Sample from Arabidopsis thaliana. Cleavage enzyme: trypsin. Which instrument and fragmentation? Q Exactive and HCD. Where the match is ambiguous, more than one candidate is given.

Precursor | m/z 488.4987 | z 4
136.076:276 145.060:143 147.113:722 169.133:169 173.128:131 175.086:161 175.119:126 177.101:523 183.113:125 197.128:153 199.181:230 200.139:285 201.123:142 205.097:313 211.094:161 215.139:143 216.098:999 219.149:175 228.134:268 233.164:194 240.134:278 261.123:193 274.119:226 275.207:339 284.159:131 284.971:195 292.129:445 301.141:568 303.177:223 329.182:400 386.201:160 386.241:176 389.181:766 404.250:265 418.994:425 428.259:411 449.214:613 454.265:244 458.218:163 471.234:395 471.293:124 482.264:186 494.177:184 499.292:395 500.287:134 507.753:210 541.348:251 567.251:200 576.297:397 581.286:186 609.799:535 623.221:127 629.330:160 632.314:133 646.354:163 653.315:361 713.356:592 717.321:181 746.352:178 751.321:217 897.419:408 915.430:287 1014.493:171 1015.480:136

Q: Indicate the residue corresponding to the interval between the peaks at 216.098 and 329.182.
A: Gap: 113.084 | Match: leucine or isoleucine (L/I) | Residue mass: 113.084

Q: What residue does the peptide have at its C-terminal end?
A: Lysine (K)

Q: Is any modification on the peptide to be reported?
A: Yes - oxidation on W11.

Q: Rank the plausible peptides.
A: TNILGFSGFVW[+15.9949]HGDEKK
Reliability: high, 90%

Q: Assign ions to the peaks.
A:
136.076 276 n/a
145.060 143 int. SG
147.113 722 y_1
169.133 169 n/a
173.128 131 n/a
175.086 161 n/a
175.119 126 n/a
177.101 523 int. GF-CO
183.113 125 n/a
197.128 153 n/a
199.181 230 n/a
200.139 285 int. NI-CO
201.123 142 n/a
205.097 313 int. GF
211.094 161 n/a
215.139 143 n/a
216.098 999 b_2
219.149 175 n/a
228.134 268 int. NI
233.164 194 n/a
240.134 278 n/a
261.123 193 n/a
274.119 226 int. GFS-H2O
275.207 339 y_2
284.159 131 n/a
284.971 195 n/a
292.129 445 int. GFS
301.141 568 n/a
303.177 223 n/a
329.182 400 b_3
386.201 160 n/a
386.241 176 y_3-H2O
389.181 766 n/a
404.250 265 y_3
418.994 425 n/a
428.259 411 n/a
449.214 613 y_7-H2O++
454.265 244 n/a
458.218 163 y_7++
471.234 395 n/a
471.293 124 n/a
482.264 186 b_5-NH3
494.177 184 n/a
499.292 395 n/a
500.287 134 n/a
507.753 210 y_8++
541.348 251 n/a
567.251 200 n/a
576.297 397 y_5
581.286 186 y_9++
609.799 535 y_10++
623.221 127 n/a
629.330 160 b_6-NH3
632.314 133 n/a
646.354 163 b_6
653.315 361 y_11++
713.356 592 y_6
717.321 181 n/a
746.352 178 y_13-H2O++
751.321 217 n/a
897.419 408 y_7-H2O
915.430 287 y_7
1014.493 171 y_8
1015.480 136 n/a